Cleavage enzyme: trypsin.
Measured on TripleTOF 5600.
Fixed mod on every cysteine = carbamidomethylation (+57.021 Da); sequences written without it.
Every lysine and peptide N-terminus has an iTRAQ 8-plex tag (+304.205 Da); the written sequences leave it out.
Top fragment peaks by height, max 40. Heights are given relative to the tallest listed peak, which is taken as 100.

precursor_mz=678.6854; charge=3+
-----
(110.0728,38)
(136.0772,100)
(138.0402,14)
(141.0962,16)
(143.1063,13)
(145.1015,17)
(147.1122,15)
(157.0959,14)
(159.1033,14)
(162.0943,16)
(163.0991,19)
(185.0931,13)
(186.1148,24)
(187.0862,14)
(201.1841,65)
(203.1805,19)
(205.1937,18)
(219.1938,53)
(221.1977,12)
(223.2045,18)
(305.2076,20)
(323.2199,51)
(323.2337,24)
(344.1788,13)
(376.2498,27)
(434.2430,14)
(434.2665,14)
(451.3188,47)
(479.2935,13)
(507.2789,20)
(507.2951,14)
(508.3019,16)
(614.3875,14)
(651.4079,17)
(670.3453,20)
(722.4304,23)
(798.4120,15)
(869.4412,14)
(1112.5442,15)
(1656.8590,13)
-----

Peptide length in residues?
Number of residues: 13.

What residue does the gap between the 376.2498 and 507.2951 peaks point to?
Gap 131.0453: methionine (M), residue mass 131.0405.

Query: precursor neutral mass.
2033.034 Da. Working: subtract the proton mass 1.00728 from the m/z, then multiply by 3.

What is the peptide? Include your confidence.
{"AMYQANETVAAEK": 0.99}

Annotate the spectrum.
451.32 = y1, 651.41 = y3, 722.43 = y4, 376.25 = b1, 507.30 = b2, 670.35 = b3, 798.41 = b4, 869.44 = b5, 1112.54 = b7, 479.29 = a2, 136.08 = Y immonium

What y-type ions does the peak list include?
y1, y3 and y4.